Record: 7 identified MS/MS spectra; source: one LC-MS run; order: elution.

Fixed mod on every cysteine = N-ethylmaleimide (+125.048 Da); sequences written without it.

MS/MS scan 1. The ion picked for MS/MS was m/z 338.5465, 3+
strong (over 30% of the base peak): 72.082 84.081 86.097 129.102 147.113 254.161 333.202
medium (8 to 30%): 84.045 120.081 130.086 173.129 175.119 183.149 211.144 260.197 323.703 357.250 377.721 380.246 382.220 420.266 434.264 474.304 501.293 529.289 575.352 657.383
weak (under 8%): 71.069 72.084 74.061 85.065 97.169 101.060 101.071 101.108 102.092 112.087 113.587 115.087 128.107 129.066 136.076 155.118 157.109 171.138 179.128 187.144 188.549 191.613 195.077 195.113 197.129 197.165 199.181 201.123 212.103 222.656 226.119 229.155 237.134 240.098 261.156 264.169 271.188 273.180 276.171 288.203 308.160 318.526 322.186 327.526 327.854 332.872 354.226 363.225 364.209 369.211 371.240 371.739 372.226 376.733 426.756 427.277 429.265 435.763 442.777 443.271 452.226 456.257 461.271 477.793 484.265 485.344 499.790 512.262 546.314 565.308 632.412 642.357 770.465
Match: RPQFKPLK [confident]
Modifications: none
Formula: C48H80N14O10
Peak annotations: y1^2 = 74.061, imm Q-NH3 = 84.045, imm K-NH3 = 84.081, imm L/I = 86.097, imm Q = 101.071, imm K = 101.108, imm R-NH3 = 112.087, imm F = 120.081, y1-H2O = 129.102, y1-NH3 = 130.086, y1 = 147.113, y3^2 = 179.128, b3^2 = 191.613, b2-NH3 = 237.134, b2 = 254.161, y2 = 260.197, precursor-NH3^3 = 332.872, a3 = 354.226, y3 = 357.250, b3-H2O = 364.209, b6-NH3^2 = 369.211, y6-NH3^2 = 372.226, b6^2 = 377.721, b3 = 382.220, y7^2 = 429.265, b7^2 = 434.264, y4 = 485.344, a4 = 501.293, b4-NH3 = 512.262, b4 = 529.289, y5 = 632.412, b5 = 657.383

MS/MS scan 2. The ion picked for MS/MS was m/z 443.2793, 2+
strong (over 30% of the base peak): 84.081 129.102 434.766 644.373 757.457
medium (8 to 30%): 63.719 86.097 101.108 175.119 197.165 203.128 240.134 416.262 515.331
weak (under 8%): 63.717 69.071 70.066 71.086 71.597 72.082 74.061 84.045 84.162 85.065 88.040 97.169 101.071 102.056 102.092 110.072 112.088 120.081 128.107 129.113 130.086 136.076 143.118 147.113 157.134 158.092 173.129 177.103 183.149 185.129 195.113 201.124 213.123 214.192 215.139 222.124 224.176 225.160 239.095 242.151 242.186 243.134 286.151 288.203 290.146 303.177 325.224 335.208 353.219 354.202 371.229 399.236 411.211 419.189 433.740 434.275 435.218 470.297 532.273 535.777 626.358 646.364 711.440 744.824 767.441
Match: KLEVLQR [confident]
Modifications: none
Formula: C39H72N12O11
Peak annotations: imm V = 72.082, imm E-H2O = 84.045, imm K-NH3 = 84.081, imm L/I = 86.097, imm Q = 101.071, a1 = 101.108, imm E = 102.056, imm R-NH3 = 112.088, imm R = 129.113, y1-NH3 = 158.092, y1 = 175.119, a2 = 214.192, internal LE-CO = 215.139, b2-H2O = 224.176, b2-NH3 = 225.160, internal LQ = 242.151, b2 = 242.186, internal LE = 243.134, y2-NH3 = 286.151, y2 = 303.177, b3-H2O = 353.219, b3-NH3 = 354.202, b3 = 371.229, y3-NH3 = 399.236, y3 = 416.262, precursor-H2O^2 = 434.275, precursor-NH3^2 = 434.766, b4 = 470.297, y4 = 515.331, y5-H2O = 626.358, y5 = 644.373, b6 = 711.440, y6 = 757.457

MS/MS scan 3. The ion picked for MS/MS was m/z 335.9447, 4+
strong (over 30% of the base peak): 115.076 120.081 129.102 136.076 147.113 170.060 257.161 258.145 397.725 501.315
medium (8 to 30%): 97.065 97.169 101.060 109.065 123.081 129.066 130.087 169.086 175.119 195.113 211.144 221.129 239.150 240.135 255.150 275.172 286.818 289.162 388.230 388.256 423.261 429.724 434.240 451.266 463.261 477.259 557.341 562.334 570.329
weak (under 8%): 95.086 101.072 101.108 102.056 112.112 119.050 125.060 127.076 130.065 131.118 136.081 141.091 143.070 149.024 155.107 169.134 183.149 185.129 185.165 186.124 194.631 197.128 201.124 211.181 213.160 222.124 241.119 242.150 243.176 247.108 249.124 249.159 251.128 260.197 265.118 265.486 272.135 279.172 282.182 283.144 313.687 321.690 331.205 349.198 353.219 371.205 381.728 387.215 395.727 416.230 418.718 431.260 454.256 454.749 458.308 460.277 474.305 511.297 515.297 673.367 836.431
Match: KGTFKVEYLQK [confident]
Modifications: none
Formula: C63H101N15O17
Peak annotations: imm Q = 101.072, a1 = 101.108, imm E = 102.056, imm F = 120.081, y1-H2O = 129.102, y1-NH3 = 130.087, imm Y = 136.076, y1 = 147.113, b2 = 186.124, y3^2 = 194.631, y2-H2O = 257.161, y2-NH3 = 258.145, y2 = 275.172, b6^2 = 331.205, b7-NH3^2 = 387.215, y3 = 388.256, b7^2 = 395.727, b4-H2O = 416.230, b4 = 434.240, b8^2 = 477.259, b5 = 562.334

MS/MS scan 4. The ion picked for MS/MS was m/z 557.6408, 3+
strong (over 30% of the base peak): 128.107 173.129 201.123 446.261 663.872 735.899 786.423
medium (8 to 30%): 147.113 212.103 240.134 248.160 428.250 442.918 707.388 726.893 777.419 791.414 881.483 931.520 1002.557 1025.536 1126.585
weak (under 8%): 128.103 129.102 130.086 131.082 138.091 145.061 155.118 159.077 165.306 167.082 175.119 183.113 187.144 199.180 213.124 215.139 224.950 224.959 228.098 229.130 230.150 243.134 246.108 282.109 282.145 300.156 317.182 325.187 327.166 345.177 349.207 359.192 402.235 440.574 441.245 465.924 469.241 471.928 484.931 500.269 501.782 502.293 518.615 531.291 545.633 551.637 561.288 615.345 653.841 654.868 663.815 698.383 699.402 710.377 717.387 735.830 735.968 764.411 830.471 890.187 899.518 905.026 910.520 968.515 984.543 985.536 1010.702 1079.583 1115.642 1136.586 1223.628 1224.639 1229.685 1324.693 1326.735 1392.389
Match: VTGSPNLATLRDPTTK [confident]
Modifications: none
Formula: C71H123N21O25
Peak annotations: y1-H2O = 129.102, y1-NH3 = 130.086, internal TG-CO = 131.082, internal GS = 145.061, y1 = 147.113, internal TG = 159.077, a2 = 173.129, b2-H2O = 183.113, internal TL-CO = 187.144, b2 = 201.123, internal PN = 212.103, internal TL = 215.139, internal TGS-H2O = 228.098, a3 = 230.150, b3-H2O = 240.134, internal TGS = 246.108, y2 = 248.160, internal PTT-H2O = 282.145, internal PTT = 300.156, a4 = 317.182, internal PNL = 325.187, b4-H2O = 327.166, b4 = 345.177, y3 = 349.207, y4-H2O = 428.250, y4 = 446.261, y13^3 = 471.928, y9^2 = 501.782, precursor-H2O^3 = 551.637, y5 = 561.288, y11^2 = 615.345, y12-H2O^2 = 654.868, y12^2 = 663.872, y13-H2O^2 = 698.383, y13^2 = 707.388, y6 = 717.387, y14-H2O^2 = 726.893, y14^2 = 735.899, y15-H2O^2 = 777.419, y15^2 = 786.423, y7 = 830.471, y8 = 931.520, y9-H2O = 984.543, y9-NH3 = 985.536, y9 = 1002.557, y10 = 1115.642, y11 = 1229.685, y12 = 1326.735

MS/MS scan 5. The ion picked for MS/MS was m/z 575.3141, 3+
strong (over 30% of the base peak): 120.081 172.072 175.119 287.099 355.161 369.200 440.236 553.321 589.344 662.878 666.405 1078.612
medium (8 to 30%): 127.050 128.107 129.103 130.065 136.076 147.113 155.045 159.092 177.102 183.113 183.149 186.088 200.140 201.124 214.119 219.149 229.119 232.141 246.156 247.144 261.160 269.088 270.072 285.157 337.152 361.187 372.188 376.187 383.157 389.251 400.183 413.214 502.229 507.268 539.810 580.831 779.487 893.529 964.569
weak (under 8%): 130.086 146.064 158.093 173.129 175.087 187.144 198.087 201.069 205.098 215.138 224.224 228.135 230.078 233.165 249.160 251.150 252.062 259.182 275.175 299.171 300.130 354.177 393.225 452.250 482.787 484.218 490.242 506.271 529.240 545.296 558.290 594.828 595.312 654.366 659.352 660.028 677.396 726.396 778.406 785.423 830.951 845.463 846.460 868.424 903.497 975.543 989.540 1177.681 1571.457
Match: GNDLFVNANLLIAHGR [confident]
Modifications: none
Formula: C76H122N24O22
Peak annotations: imm F = 120.081, b2-NH3 = 155.045, y1-NH3 = 158.093, b2 = 172.072, y1 = 175.119, internal NA = 186.088, internal NL-CO = 200.140, internal DL-CO = 201.124, internal VN = 214.119, internal FV-CO = 219.149, internal NL = 228.135, internal DL = 229.119, internal ND = 230.078, y2 = 232.141, internal LF-CO = 233.165, internal FV = 247.144, internal LF = 261.160, b3-H2O = 269.088, b3-NH3 = 270.072, internal VNA = 285.157, b3 = 287.099, internal ANL = 299.171, internal NAN = 300.130, internal FVN = 361.187, y3 = 369.200, a4 = 372.188, internal DLF = 376.187, b4-NH3 = 383.157, b4 = 400.183, internal NANL = 413.214, y4 = 440.236, y9^2 = 482.787, b5-H2O = 529.240, y10^2 = 539.810, y5 = 553.321, y11-NH3^2 = 580.831, y11^2 = 589.344, y12-NH3^2 = 654.366, y12^2 = 662.878, y6 = 666.405, y7 = 779.487, y8 = 893.529, y9 = 964.569, y10 = 1078.612, y11 = 1177.681

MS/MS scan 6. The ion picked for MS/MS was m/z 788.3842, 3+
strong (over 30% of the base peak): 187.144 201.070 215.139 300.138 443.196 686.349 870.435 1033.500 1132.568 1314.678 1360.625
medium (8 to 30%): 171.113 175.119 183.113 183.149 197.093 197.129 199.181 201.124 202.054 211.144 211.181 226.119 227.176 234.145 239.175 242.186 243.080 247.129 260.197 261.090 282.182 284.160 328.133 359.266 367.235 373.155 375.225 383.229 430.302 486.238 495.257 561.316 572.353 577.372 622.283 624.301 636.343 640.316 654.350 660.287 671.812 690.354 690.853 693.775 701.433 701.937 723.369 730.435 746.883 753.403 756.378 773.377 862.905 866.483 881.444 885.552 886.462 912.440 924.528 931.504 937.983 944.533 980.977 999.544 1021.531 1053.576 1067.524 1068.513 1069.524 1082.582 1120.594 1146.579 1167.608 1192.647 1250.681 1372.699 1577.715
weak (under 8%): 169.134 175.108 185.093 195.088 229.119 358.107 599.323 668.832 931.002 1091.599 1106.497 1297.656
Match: LDNCHSTPLHVAEYLLDAAR [probable]
Modifications: only the fixed ones
Formula: C103H159N29O33S
Peak annotations: y1 = 175.119, a2 = 201.124, b2 = 229.119, b10^2 = 622.283, b11^2 = 671.812, y9 = 1021.531, b9 = 1106.497, y10 = 1120.594
Looks chimeric with: TLCVYFVENFSK, 2+, precursor 787.88. Ions: b2 = 215.139, y2 = 234.145, b3 = 443.196, y4 = 495.257, y5 = 624.301, y6 = 723.369, y7 = 870.435, y8 = 1033.500, y9 = 1132.568, y10 = 1360.625

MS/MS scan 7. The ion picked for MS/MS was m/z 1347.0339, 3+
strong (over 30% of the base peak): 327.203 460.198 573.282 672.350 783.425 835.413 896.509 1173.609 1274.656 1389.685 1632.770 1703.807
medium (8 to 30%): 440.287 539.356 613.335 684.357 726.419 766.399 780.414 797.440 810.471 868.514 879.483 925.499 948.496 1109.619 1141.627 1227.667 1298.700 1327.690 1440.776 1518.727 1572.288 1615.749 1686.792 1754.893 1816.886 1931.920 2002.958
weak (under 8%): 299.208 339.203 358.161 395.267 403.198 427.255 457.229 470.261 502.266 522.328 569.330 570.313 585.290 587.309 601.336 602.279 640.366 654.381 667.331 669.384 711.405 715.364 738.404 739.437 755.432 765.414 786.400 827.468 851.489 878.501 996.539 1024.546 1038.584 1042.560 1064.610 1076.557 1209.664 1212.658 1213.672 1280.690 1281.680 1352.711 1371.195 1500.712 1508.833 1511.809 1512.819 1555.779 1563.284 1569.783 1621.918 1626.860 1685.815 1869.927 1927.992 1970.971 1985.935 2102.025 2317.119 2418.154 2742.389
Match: NLVLVDELPSFAPIITSQVADLANEDTPQLYVLCGR [confident]
Modifications: only the fixed ones
Formula: C181H288N44O58S
Peak annotations: a3 = 299.208, b3 = 327.203, internal PQL = 339.203, internal DEL = 358.161, internal APII = 395.267, internal PSFA = 403.198, internal VLVD = 427.255, b4 = 440.287, internal LVDE = 457.229, y3 = 460.198, internal PQLY = 502.266, b5-NH3 = 522.328, b5 = 539.356, y4 = 573.282, y9^2 = 587.309, internal PQLYV = 601.336, internal PSFAPI = 613.335, internal PIITSQ = 640.366, b6 = 654.381, y5 = 672.350, a7 = 755.432, b7-H2O = 765.414, b7-NH3 = 766.399, b7 = 783.425, y6 = 835.413, a8 = 868.514, b8-H2O = 878.501, b8-NH3 = 879.483, b8 = 896.509, y7 = 948.496, y8 = 1076.557, y9 = 1173.609, b11 = 1227.667, y10 = 1274.656, b12-H2O = 1280.690, b12-NH3 = 1281.680, b12 = 1298.700, y24^2 = 1371.195, y11 = 1389.685, y12-H2O = 1500.712, b14 = 1508.833, y12 = 1518.727, y28-H2O^2 = 1563.284, y28^2 = 1572.288, y13-NH3 = 1615.749, b15 = 1621.918, y13 = 1632.770, y14-NH3 = 1686.792, y14 = 1703.807, y15 = 1816.886, y16 = 1931.920, y17-NH3 = 1985.935, y17 = 2002.958, y18 = 2102.025, y20 = 2317.119, y21 = 2418.154

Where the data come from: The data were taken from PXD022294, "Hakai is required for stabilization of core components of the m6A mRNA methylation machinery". Taxon: Drosophila melanogaster. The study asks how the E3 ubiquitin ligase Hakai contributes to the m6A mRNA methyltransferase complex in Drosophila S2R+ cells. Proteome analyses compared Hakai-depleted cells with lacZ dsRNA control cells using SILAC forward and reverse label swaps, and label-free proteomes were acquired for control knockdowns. Experimental condition: strain: S2R+; material: cells; genotype: control knockdown (lacZ dsRNA). Proteolysis was carried out with trypsin. Spectra were recorded on Q Exactive Plus using HCD fragmentation.